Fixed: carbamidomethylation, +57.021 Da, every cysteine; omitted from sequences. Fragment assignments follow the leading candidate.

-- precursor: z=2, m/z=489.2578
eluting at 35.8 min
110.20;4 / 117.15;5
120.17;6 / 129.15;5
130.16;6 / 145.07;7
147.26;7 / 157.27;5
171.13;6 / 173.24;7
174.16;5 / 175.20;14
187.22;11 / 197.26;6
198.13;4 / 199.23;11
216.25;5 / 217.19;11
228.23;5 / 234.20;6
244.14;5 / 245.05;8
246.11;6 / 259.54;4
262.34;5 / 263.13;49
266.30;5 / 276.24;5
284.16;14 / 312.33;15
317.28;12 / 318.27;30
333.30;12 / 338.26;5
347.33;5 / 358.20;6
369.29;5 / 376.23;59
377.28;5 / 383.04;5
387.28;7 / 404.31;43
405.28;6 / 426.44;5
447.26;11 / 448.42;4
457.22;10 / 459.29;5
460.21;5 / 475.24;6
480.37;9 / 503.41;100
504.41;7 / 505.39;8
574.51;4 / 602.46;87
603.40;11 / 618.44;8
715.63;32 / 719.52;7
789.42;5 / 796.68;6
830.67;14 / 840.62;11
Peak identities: [(175.20, "y(1) +R"), (276.24, "y(2) +T"), (333.30, "y(3) +G"), (404.31, "y(4) +A"), (503.41, "y(5) +V"), (602.46, "y(6) +V"), (715.63, "y(7) +L"), (830.67, "y(8) +D"), (263.13, "b(2) +M(ox)D"), (376.23, "b(3) +L"), (475.24, "b(4) +V"), (574.51, "b(5) +V"), (157.27, "y(1)-H2O"), (387.28, "y(4)-NH3"), (245.05, "b(2)-H2O"), (358.20, "b(3)-H2O"), (457.22, "b(4)-H2O"), (120.17, "a(1)"), (480.37, "precursor-H2O^2"), (377.28, "b(3) 13C"), (405.28, "y(4) 13C"), (504.41, "y(5) 13C"), (603.40, "y(6) 13C")]
Leading candidate: M(ox)DLVVAGTR
Confidence: 99%
Formula: C40H72N12O14S
Precursor mass error: -0.1 ppm
Matched intensity: 63%
Cleavages seen: 8 of 8
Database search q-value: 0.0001
Measured neutral mass: 976.501 Da
Stretches of unproven order: none

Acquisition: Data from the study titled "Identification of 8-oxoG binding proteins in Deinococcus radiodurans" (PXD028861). Sample organism: Deinococcus radiodurans R1 = ATCC 13939 = DSM 20539. Sample details: strain: R1 (ATCC 13939); material: whole-cell lysate; genotype: wild type; treatment: 8-oxoG-modified RNA bait; medium: TGY; time: harvested at OD600 0.8; extract: RNA affinity pull-down eluate. Enzyme: trypsin. The data were collected using HCD fragmentation. Fragments were measured at unit resolution, so match them within 0.5 m/z.